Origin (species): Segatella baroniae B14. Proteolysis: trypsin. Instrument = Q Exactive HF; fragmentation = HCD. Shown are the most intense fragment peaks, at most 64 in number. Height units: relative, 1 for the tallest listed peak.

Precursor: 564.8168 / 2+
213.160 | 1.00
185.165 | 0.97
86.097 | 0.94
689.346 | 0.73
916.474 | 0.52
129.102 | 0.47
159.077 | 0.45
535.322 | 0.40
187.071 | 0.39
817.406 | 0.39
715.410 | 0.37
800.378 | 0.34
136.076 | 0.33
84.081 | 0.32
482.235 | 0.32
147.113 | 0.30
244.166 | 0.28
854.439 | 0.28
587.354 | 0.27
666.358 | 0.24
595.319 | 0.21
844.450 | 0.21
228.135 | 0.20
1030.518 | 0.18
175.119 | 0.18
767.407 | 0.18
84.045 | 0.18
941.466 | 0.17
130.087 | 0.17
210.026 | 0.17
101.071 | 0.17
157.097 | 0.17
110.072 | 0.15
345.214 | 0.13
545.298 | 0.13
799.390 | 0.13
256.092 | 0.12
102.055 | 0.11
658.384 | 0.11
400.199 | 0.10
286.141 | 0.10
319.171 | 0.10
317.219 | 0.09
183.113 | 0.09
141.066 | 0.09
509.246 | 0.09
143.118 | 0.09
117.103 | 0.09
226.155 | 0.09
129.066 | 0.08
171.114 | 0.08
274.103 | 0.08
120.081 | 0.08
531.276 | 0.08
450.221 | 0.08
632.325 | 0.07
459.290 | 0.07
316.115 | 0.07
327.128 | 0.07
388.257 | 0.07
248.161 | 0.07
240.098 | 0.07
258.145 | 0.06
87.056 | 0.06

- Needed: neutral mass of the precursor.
  1127.619 Da, where the mass equals 2 times (m/z − 1.00728).

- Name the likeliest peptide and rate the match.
  VLVQGTGETPK
Match probability: 0.99
Other candidates: -

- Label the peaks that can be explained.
  b2 213.160
a2 185.165
immonium L/I 86.097
y7 689.346
y9 916.474
y1-18 129.102
internal-GT 159.077
y8 817.406
y8-17 800.378
immonium K-17 84.081
y1 147.113
y2 244.166
internal-VQ 228.135
immonium E-18 84.045
y1-17 130.087
immonium Q 101.071
y3 345.214
y8-18 799.390
immonium E 102.055
y8-18^2 400.199
internal-GT-18 141.066
y2-18 226.155
y5 531.276
y6 632.325
Probable second peptide in the scan: DASSTAIYGSR, 2+, precursor 564.27. Ions: y1 175.119, b2 187.071, b3 274.103, y3 319.171, y4 482.235, y5 595.319, y6 666.358, y7 767.407, y8 854.439, y9 941.466